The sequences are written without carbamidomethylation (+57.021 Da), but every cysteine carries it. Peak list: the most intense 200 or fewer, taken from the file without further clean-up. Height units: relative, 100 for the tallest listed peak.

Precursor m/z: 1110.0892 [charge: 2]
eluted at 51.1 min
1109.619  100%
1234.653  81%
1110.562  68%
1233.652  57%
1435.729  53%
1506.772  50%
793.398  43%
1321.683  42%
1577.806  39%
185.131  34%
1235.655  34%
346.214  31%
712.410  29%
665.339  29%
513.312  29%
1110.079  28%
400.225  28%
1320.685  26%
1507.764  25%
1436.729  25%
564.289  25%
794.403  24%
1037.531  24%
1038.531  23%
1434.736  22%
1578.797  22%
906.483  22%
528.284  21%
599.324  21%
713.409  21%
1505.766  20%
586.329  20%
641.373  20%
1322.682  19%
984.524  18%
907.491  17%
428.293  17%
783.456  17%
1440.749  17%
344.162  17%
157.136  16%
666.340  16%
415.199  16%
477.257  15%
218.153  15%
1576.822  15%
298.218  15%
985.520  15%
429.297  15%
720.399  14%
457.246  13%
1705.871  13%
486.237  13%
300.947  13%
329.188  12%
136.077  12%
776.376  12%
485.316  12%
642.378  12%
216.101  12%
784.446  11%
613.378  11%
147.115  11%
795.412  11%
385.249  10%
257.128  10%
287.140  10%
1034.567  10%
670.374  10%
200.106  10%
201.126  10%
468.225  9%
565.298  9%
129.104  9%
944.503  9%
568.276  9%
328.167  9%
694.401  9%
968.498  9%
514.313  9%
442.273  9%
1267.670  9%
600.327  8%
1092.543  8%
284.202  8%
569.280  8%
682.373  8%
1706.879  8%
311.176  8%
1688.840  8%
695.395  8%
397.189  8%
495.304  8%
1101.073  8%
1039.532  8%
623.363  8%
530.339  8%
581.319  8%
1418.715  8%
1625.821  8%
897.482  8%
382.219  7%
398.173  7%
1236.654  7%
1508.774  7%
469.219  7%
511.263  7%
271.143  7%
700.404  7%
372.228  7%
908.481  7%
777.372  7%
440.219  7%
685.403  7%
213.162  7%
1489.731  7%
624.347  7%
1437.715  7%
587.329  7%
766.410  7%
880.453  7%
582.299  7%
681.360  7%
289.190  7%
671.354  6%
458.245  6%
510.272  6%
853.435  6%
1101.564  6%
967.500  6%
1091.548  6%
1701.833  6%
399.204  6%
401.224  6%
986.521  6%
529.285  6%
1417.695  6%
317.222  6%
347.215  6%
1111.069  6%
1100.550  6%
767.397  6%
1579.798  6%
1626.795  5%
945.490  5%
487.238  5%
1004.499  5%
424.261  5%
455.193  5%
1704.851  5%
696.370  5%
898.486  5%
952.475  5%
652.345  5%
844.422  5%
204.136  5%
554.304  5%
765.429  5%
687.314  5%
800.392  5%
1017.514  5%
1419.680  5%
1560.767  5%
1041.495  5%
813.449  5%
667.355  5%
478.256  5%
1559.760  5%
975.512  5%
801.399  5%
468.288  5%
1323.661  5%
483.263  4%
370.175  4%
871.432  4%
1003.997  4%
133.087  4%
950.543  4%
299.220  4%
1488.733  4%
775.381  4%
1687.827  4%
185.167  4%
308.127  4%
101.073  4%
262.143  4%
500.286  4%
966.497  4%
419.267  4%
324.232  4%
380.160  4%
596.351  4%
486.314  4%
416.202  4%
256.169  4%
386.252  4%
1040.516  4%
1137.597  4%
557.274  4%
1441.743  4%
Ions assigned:
y1 147.115
y2 204.136
y3 317.222
y7 613.378
y8 700.404
y10 950.543
y13 1267.670
y17 1625.821
y19²⁺ 968.498
y20²⁺ 1003.997
b2 213.162
b3 284.202
b8 853.435
b9 952.475
y1-H2O 129.104
y7-NH3 596.351
y15-H2O 1435.729
y16-NH3²⁺ 776.376
a2 185.167
precursor-H2O²⁺ 1101.073
precursor²⁺ 1110.079
immonium Y 136.077
y20²⁺+i 1004.499
y15-H2O+i 1436.729
Putative IDs:
- VLAYFGDSVTTDHISPAGAIGK 0.90
Modified residues: none; Calculated mass: 2218.1270 Da; Precursor mass error: +16.6 ppm; Intensity explained: 11%; Bond coverage: 11 of 21; Neutral mass: 2218.164 Da; Residues the ladder does not order: V1-L2, Y4-F5, G6-S8, T10-D12, H13-I14, P16-A19

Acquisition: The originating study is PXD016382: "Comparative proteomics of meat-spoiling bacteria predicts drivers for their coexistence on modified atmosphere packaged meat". Experimental condition: material: bacterial cells; medium: meat simulation medium; time: exponential growth phase. Cleaved with trypsin. Tandem mass spectra were obtained on Q Exactive HF-X by means of HCD fragmentation.